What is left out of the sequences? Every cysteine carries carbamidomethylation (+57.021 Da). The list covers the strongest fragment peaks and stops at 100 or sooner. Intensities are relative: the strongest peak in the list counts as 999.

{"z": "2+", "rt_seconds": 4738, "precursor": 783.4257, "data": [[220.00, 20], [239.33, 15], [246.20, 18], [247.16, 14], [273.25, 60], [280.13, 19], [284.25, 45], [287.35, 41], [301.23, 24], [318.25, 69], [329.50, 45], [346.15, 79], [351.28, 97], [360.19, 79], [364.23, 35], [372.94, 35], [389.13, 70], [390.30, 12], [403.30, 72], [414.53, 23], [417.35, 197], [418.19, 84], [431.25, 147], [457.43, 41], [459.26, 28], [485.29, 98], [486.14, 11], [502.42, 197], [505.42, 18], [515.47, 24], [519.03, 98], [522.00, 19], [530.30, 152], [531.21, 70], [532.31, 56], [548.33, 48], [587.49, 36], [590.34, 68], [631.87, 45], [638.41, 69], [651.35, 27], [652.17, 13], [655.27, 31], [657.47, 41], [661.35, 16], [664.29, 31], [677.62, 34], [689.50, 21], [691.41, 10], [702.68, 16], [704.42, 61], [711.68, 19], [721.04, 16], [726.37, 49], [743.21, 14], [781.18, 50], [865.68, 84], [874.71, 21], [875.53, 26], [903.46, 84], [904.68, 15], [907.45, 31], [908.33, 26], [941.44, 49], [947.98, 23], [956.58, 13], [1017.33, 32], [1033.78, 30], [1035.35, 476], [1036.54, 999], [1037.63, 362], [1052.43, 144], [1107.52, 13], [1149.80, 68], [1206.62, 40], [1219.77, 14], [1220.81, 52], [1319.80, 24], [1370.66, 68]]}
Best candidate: VFVAIPYLN[Deamidated]LACGK
Certainty: highly likely, 95%
Runners-up: none
Modified residues: deamidation on N9
Formula: C74H116N16O19S
Calculated mass: 1564.8323 Da
Mass error: +2.9 ppm
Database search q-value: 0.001
Order not shown by the fragments: V1-F2, P6-L8, L10-A11, C12-K14
Matched peaks:
a3: 318.25
y3: 364.23
b4: 417.35
a5: 502.42
y9^2: 519.03
b5: 530.30
y5: 548.33
a8: 875.53
b8: 903.46
y9: 1036.54
y9 iso1: 1037.63
y11: 1220.81
y12: 1319.80

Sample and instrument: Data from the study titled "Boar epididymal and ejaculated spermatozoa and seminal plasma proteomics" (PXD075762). Sample origin: Sus scrofa domesticus. The sample: strain: Pietrain; material: ejaculated spermatozoa; health: mature fertile; fraction: gel band 18; extract: SDS extraction, SDS-PAGE in-gel tryptic digest. The protease used was trypsin. The fragmentation method was CID, and the measurements were made on LTQ Orbitrap Velos. Fragments were measured at unit resolution, so match them within 0.5 m/z.